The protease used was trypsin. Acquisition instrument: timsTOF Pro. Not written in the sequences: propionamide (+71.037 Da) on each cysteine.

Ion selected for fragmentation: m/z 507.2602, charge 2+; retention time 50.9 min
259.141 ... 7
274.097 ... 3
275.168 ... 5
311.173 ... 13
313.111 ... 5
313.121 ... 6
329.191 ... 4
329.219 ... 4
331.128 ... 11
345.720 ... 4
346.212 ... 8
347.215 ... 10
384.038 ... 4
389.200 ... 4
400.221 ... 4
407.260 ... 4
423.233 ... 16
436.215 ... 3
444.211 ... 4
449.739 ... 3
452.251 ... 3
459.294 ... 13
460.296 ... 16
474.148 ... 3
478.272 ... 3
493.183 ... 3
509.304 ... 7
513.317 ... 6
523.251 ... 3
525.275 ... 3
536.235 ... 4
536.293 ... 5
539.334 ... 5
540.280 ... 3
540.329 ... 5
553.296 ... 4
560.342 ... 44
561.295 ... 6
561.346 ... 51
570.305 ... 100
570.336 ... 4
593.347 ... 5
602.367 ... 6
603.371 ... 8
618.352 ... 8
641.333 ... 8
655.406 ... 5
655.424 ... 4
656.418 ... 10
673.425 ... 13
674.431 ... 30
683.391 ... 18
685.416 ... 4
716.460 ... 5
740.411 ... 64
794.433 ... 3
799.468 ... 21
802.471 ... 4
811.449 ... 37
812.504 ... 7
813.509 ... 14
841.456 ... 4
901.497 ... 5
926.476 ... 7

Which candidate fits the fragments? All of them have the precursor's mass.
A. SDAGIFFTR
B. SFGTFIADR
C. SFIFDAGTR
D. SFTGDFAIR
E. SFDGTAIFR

SDAGIFFTR, choice A. Matching b and y ions: 8 for A, 2 for B, 1 for C, 2 for D and 1 for E.

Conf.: confident
Annotated peaks:
| m/z | ion |
|---|---|
| 570.305 | y4 |
| 740.411 | y6 |
| 811.449 | y7 |
| 683.391 | y5 |
| 423.233 | y3 |
| 331.128 | b4 |
| 259.141 | y2-NH3 |
| 926.476 | y8 |
| 444.211 | b5 |